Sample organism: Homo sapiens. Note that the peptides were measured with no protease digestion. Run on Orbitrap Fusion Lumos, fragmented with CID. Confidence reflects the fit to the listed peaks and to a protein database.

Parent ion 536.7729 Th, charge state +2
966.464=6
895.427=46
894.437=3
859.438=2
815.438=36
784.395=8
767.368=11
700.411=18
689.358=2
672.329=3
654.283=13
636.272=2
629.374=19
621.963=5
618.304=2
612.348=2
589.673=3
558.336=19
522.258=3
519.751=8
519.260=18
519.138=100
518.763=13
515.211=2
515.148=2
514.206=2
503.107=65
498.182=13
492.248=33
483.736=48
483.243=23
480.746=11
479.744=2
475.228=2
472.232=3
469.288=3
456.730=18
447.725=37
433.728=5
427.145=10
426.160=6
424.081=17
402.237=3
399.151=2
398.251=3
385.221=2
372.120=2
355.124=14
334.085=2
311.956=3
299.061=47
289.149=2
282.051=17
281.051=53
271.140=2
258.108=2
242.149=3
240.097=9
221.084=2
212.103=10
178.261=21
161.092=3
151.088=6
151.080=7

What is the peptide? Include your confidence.
QEDAARLQAA
Assignment confidence: secure, 99%
Alternative assignments: n/a

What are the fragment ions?
161.092  y2 +AA
289.149  y3 +Q
402.237  y4 +L
558.336  y5 +R
629.374  y6 +A
700.411  y7 +A
815.438  y8 +D
258.108  b2 +QE
515.211  b5 +DAA
784.395  b7 +RL
456.730  b8²⁺ +Q
492.248  b9²⁺ +A
271.140  y3-H2O
612.348  y6-NH3
240.097  b2-H2O
355.124  b3-H2O
426.160  b4-H2O
427.145  b4-NH3
498.182  b5-NH3
654.283  b6-NH3
767.368  b7-NH3
894.437  b8-H2O
895.427  b8-NH3
447.725  b8-H2O²⁺
966.464  b9-NH3
483.243  b9-H2O²⁺
483.736  b9-NH3²⁺
242.149  LQ internal
398.251  RLQ internal
469.288  ARLQ internal

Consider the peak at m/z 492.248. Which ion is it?
Peak m/z 492.248 -> b9²⁺: the first 9 residues (QEDAARLQA), charge 2+.

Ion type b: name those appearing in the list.
b2, b5, b7, b8 and b9.

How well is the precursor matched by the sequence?
Theory gives m/z 536.7727; the error is then +0.3 ppm.

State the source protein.
Spectrin beta chain, non-erythrocytic 1 (SPTBN1, Q01082), residues 1864 to 1873.